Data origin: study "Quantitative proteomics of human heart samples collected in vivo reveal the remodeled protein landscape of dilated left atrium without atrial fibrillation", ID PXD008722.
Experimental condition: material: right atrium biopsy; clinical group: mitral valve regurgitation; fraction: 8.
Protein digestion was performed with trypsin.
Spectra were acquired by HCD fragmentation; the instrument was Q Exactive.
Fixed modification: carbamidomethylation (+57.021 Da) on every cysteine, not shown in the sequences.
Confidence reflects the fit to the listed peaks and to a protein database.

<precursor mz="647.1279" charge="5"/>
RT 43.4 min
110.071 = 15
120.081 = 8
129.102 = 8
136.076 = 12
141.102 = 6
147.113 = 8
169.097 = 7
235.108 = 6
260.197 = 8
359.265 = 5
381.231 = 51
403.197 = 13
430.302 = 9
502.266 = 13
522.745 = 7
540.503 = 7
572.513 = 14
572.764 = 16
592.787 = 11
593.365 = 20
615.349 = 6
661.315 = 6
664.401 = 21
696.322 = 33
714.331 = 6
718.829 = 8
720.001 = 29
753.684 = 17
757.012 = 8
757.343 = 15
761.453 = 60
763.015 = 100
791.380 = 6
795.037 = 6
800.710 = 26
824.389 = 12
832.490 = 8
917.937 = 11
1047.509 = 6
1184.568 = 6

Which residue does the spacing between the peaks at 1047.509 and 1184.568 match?
A difference of 137.059 is observed; it matches histidine (H), residue mass 137.059.

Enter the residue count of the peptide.
Residues: 28.

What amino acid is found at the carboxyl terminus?
Lysine [K].

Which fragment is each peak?
147.113 → y1
260.197 → y2
359.265 → y3
430.302 → y4
593.365 → y5
664.401 → y6
761.453 → y7
381.231 → y7^2+
832.490 → y8
403.197 → b6^2+
1047.509 → b8
1184.568 → b9
592.787 → b9^2+
661.315 → b10^2+
718.829 → b11^2+
917.937 → b15^2+
696.322 → b17^3+
720.001 → b18^3+
763.015 → b19^3+
800.710 → b20^3+
824.389 → b21^3+
129.102 → y1-H2O
141.102 → internal AP-CO
169.097 → internal AP
235.108 → internal AY
502.266 → internal PAYAV
615.349 → internal PAYAVL
110.071 → imm H
120.081 → imm F
136.076 → imm Y

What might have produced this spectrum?
1) KFRDEELEHHDIGLDHDAELAPAYAVLK: almost certain, 99%

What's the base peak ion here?
Assignment for m/z 763.015: b19^3+, i.e. the first 19 residues (KFRDEELEHHDIGLDHDAE), charge 3+.